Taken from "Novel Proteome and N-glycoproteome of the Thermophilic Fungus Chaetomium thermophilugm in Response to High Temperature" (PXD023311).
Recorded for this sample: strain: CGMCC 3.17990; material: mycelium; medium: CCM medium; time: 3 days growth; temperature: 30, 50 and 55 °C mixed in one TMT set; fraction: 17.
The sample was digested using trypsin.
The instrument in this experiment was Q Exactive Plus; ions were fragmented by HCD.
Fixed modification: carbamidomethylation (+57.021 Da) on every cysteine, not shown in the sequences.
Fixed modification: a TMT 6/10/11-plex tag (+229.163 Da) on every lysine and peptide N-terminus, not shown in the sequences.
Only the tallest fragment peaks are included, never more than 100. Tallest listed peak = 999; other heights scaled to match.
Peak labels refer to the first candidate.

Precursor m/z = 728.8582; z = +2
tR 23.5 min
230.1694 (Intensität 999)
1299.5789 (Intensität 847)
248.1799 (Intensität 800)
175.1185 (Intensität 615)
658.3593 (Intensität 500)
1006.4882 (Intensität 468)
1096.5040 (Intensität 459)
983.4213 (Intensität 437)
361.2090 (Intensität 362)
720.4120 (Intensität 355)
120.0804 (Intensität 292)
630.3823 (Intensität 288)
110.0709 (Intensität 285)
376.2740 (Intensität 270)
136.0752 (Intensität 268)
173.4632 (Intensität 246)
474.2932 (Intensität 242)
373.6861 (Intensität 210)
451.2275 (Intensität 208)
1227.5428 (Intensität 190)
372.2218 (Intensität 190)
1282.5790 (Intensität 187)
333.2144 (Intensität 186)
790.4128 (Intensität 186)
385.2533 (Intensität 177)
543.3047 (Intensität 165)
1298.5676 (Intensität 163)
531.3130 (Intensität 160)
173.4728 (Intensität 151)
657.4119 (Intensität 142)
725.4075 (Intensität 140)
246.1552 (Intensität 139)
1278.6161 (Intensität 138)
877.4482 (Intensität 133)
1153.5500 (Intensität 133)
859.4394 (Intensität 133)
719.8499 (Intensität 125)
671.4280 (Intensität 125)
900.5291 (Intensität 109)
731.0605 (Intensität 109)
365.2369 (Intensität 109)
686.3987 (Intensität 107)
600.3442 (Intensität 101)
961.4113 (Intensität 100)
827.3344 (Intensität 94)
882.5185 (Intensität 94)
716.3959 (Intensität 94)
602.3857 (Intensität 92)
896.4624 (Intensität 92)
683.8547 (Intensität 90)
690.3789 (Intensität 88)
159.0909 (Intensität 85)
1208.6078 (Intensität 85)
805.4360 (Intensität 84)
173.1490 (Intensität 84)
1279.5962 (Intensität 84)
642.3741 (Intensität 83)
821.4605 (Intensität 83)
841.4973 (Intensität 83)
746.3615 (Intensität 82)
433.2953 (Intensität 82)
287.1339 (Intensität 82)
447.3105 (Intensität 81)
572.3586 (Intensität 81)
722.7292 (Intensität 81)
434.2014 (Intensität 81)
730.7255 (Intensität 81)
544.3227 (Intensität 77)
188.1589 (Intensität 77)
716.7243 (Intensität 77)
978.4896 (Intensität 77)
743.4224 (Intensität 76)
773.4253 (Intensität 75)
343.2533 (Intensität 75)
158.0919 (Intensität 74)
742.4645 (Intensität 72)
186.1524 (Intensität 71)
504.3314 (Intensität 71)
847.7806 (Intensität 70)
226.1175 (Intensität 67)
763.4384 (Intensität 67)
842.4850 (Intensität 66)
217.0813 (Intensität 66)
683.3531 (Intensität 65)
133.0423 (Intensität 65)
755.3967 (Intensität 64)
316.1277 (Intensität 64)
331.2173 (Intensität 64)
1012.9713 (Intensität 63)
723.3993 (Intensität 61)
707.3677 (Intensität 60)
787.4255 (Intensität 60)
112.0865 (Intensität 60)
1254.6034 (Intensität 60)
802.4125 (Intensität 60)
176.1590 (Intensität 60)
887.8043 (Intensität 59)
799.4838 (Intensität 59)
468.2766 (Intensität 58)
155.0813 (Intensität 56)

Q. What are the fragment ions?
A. 175.1185 -> y1 +R; 451.2275 -> y3 +FE; 827.3344 -> y6 +CSE; 983.4213 -> y8 +GV; 1096.5040 -> y9 +L; 361.2090 -> b1 +M; 474.2932 -> b2 +L; 531.3130 -> b3 +G; 630.3823 -> b4 +V; 790.4128 -> b5 +C; 877.4482 -> b6 +S; 1006.4882 -> b7 +E; 1153.5500 -> b8 +F; 158.0919 -> y1-NH3; 287.1339 -> y2-NH3; 434.2014 -> y3-NH3; 859.4394 -> b6-H2O; 333.2144 -> a1; 602.3857 -> a4; 978.4896 -> a7; 719.8499 -> parent-H2O²⁺; 112.0865 -> imm R-NH3; 120.0804 -> imm F; 133.0423 -> imm C(cam); 230.1694 -> tag ion

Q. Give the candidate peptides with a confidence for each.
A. {"MLGVCSEFER": "near certain"}

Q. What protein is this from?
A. Xylanolytic transcriptional activator regulatory domain-containing protein (CTHT_0029070, G0S819, Chaetomium thermophilum), residues 675 to 684.

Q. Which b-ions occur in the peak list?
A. b1, b2, b3, b4, b5, b6, b7 and b8.